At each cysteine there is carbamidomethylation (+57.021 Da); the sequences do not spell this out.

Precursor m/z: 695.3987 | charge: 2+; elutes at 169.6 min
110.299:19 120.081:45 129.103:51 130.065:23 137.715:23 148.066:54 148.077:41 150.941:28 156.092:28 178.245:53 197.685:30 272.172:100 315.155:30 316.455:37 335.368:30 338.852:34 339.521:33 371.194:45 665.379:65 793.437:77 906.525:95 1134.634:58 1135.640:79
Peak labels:
272.172  y2
665.379  y5
793.437  y6
906.525  y7
1134.634  y9
371.194  b4
129.103  a2
120.081  immonium F
1135.640  y9 13C
Matches:
  GVVDILQFFVPR (confidence 99%)
PTMs: none
Elemental formula: C67H104N16O16
Cleavages seen: 6 of 11
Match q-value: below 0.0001
From protein: Coronin-like protein cor-1 (cor-1, Q21624)
Protein positions: 339-350
Organism: Caenorhabditis elegans

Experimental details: The sample material stems from Caenorhabditis elegans. Conditions of this sample: material: whole body; genotype: wild type; treatment: Escherichia coli OP50 (control); time: 12 h post L4 (young adult); medium: peptone-free medium plates. The protease here was trypsin. Tandem mass spectra were obtained on Orbitrap Fusion Lumos by means of HCD fragmentation.